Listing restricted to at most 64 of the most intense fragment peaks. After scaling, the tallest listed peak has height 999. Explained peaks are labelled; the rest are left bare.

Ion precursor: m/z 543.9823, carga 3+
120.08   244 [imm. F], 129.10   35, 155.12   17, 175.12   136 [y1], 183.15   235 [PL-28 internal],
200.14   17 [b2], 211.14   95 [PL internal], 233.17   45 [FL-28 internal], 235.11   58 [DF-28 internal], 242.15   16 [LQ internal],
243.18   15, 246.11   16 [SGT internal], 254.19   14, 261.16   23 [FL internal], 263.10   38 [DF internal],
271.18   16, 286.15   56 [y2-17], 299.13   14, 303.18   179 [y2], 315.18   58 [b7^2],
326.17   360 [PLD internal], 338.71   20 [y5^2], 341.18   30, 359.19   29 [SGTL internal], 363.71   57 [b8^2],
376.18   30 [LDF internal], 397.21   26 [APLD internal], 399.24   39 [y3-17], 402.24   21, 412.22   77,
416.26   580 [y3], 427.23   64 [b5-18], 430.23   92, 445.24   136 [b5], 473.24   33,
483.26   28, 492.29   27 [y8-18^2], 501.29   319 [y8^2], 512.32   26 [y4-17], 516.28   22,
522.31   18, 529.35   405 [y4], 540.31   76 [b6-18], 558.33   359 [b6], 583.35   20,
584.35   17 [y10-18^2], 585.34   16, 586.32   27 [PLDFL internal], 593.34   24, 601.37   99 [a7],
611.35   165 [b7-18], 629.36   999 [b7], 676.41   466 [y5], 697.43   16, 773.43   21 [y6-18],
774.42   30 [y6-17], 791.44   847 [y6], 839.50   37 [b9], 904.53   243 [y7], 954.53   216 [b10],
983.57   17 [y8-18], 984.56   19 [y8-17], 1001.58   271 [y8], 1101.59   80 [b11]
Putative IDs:
* KASGTLAPLDFLLQR (99%)
Modifications: none; Formula: C74H124N20O21; Error: +0.0 ppm; Intensity explained: 94%; Bond coverage: 11 of 14; Stretches of unproven order: K1-A2, S3-T5

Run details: The sample: run type: standard. Fragment ions were generated by HCD. The peptides are synthetic standards.